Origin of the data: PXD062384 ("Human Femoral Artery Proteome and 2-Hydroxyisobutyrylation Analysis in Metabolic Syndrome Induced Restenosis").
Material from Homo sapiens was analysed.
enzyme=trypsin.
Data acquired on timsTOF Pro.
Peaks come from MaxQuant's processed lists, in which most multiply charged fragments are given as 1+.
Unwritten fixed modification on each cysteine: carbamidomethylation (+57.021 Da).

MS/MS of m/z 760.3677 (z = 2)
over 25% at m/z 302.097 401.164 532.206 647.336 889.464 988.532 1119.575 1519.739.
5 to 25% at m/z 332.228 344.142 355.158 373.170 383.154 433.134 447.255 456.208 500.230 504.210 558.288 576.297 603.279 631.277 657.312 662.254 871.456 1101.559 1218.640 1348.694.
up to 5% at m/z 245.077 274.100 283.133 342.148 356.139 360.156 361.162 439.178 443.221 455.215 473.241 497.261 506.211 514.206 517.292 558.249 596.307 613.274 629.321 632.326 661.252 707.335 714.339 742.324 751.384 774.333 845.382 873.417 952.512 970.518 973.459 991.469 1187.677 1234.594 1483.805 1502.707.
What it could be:
* GDEVMVELAEN(+0.98)GKK (95%)
Modified residues: deamidation on N11
Precursor error: -1.8 ppm
Share of listed intensity explained: 82%
Backbone bonds with an ion: 8 of 13
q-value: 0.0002
Protein: Myosin-10 (MYH10, P35580)
Residues: 55-68
Neutral mass: 1518.721 Da
Order not fixed by the main ion series: G1-E3, E7-L8, G12-K14
Peak identities:
- int DE, 245.077
- a(3), 274.100
- b(3), 302.097
- y(3), 332.228
- int EVM-H2O, 342.148
- int DEV, 344.142
- int EVM, 360.156
- a(4), 373.170
- b(4)-H2O, 383.154
- b(4), 401.164
- y(4), 447.255
- int MVEL, 473.241
- a(5), 504.210
- b(5)-H2O, 514.206
- b(5), 532.206
- y(5)-H2O, 558.288
- y(5), 576.297
- a(6), 603.279
- b(6)-H2O, 613.274
- y(6)-H2O, 629.321
- b(6), 631.277
- y(6), 647.336
- y(8)-H2O, 871.456
- b(8), 873.417
- y(8), 889.464
- y(9)-H2O, 970.518
- y(9), 988.532
- y(10)-H2O, 1101.559
- y(10), 1119.575
- y(11), 1218.640
- prec, 1519.739